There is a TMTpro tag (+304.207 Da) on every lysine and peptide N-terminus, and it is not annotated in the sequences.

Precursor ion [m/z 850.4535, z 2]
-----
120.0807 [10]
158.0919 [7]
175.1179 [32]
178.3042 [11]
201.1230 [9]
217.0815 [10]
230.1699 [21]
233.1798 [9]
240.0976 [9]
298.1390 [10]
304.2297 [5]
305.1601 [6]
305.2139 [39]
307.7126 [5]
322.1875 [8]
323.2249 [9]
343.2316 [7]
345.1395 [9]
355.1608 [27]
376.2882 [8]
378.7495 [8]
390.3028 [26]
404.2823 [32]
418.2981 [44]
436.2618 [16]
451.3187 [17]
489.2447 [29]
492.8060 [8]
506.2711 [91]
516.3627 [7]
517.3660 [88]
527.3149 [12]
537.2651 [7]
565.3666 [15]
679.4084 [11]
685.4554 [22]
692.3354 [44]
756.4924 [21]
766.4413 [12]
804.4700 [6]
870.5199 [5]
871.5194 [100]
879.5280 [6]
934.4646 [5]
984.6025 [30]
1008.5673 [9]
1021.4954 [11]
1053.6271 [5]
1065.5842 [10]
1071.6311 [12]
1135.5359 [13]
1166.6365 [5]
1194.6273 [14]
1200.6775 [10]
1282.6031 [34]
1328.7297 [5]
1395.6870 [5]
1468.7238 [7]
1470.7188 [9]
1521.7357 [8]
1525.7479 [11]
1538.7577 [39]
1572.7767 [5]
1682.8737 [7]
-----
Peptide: IFNSLEGEPSFR, probability 0.99
Modifications: only the fixed ones
Formula: C71[13C]7H119N17[15N]2O23
Calculated mass: 1698.8902 Da
Precursor mass error: +1.3 ppm
Backbone bonds with an ion: 10 of 11
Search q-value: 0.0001
Source protein: Exophilin-5 (Exph5, Q0VAV2)
Peaks accounted for: 120.0807 is imm. F; 158.0919 is y(1)-17; 175.1179 is y(1); 305.1601 is y(2)-17; 305.2139 is whole tag; 322.1875 is y(2); 390.3028 is a(1); 418.2981 is b(1); 489.2447 is y(4)-17; 506.2711 is y(4); 565.3666 is b(2); 679.4084 is b(3); 692.3354 is y(6); 766.4413 is b(4); 879.5280 is b(5); 934.4646 is y(8); 1008.5673 is b(6); 1021.4954 is y(9); 1065.5842 is b(7); 1135.5359 is y(10); 1166.6365 is a(8); 1194.6273 is b(8); 1282.6031 is y(11)

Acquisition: Taxonomy: Mus musculus. Sample conditions: strain: C57BL/6J; genotype: wild type; mixed in run: ages 6, 15, 24 and 30 months. enzyme=trypsin. MS used: Orbitrap Fusion Lumos.